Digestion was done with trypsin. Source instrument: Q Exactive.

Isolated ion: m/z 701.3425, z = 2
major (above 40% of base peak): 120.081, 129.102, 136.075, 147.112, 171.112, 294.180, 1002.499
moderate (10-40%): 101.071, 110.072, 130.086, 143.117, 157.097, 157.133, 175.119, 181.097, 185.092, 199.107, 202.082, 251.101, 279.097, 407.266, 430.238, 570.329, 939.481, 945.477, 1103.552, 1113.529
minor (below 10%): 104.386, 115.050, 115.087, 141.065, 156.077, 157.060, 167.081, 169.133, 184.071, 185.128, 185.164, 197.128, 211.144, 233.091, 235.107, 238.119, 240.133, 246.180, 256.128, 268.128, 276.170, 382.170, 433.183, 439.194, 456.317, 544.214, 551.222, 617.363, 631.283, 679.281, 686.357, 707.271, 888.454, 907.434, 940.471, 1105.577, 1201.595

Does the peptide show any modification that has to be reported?
None to report.

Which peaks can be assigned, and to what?
147.11 (y_1 +K), 294.18 (y_2 +F), 407.27 (y_3 +I), 570.33 (y_4 +Y), 888.45 (y_7 +GNF), 945.48 (y_8 +G), 1002.50 (y_9 +G), 1103.55 (y_10 +T), 115.05 (b_2 +GG), 202.08 (b_3 +S), 129.10 (y_1-H2O), 130.09 (y_1-NH3), 276.17 (y_2-H2O), 184.07 (b_3-H2O), 382.17 (b_5-H2O), 439.19 (b_6-H2O), 157.10 (internal SP-CO), 167.08 (internal SP-H2O), 171.11 (internal PT-CO), 181.10 (internal PT-H2O), 185.09 (internal SP), 199.11 (internal PT), 238.12 (internal PTG-H2O), 256.13 (internal PTG), 120.08 (immonium F), 136.08 (immonium Y)

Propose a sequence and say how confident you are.
GGSPTGGGNFYIFK
Confidence in the match: 0.99
Competing matches: none

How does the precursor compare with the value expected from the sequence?
Error in ppm: -1.4 (calculated m/z 701.3435).

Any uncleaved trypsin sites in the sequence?
None present.

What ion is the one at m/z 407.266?
m/z 407.266 is due to y_3, that is, the last 3 residues (IFK), charge 1+.

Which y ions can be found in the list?
y1, y2, y3, y4, y7, y8, y9 and y10.